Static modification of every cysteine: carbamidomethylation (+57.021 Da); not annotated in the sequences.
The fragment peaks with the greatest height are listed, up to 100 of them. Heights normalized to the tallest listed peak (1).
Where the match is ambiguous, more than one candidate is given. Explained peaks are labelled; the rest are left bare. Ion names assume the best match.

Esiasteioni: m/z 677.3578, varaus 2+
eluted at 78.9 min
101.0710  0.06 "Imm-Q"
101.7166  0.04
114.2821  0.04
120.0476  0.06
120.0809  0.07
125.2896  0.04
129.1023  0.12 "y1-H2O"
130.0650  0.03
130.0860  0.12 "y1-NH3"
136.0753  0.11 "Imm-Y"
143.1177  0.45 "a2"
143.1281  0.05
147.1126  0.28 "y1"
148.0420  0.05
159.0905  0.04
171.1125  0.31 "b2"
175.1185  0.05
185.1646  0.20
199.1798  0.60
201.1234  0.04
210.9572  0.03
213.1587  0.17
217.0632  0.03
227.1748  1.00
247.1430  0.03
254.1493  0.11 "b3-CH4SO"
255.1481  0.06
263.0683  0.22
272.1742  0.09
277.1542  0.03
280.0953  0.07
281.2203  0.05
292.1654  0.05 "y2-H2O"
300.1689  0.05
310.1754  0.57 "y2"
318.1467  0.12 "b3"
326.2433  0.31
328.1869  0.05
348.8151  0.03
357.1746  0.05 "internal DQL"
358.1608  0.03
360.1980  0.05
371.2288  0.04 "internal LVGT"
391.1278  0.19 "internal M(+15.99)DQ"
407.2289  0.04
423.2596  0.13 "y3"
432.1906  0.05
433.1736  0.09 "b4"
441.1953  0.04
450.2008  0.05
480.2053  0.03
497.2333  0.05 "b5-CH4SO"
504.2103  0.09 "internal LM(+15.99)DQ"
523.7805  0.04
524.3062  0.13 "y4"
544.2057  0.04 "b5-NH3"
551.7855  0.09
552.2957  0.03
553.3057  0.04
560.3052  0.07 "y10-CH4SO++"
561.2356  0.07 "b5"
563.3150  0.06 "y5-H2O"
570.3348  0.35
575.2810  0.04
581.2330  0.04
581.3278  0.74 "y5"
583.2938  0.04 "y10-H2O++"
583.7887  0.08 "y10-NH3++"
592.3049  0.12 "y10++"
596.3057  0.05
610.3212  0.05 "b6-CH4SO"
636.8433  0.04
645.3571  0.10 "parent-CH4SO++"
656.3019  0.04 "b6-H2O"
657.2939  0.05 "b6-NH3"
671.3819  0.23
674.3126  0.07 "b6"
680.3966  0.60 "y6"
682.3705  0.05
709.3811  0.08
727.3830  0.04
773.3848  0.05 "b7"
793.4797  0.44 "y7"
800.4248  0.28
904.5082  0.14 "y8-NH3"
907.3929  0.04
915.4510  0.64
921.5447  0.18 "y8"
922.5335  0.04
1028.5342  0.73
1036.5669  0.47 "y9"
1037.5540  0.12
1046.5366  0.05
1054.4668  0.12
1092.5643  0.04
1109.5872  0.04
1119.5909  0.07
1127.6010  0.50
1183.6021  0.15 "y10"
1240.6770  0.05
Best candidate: GLM(+15.99)DQLVGTIYK - 99%
Mods: oxidation on M3 | Formula: C60H100N14O19S | Mass error: +0.0 ppm | Matched intensity: 46% | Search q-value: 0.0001 | Source protein: Eukaryotic translation initiation factor 3 subunit C (AXG93_1247s1120, A0A176WN22) | Position in protein: 509-520 | Residues whose order the peaks leave open: G1-L2
Apparently also in the isolation window: ILVLDETPIGQR (2+), giving 175.1185 y1; 227.1748 b2; 326.2433 b3; 360.1980 y3; 570.3348 y5; 671.3819 y6; 800.4248 y7; 915.4510 y8; 1028.5342 y9; 1127.6010 y10

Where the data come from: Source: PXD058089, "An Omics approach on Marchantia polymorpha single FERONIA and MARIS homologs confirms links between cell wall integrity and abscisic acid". The sample was taken from Marchantia polymorpha. Sample details: run type: fraction series; material: thallus with rhizoids; pooled conditions: Tak-1, Tak-2, Mpfer-1, Mpmri-1; extract: strong cation exchange fractionation; fraction: SCX fraction 5. Protease: trypsin. Run on Q Exactive Plus, fragmented with HCD.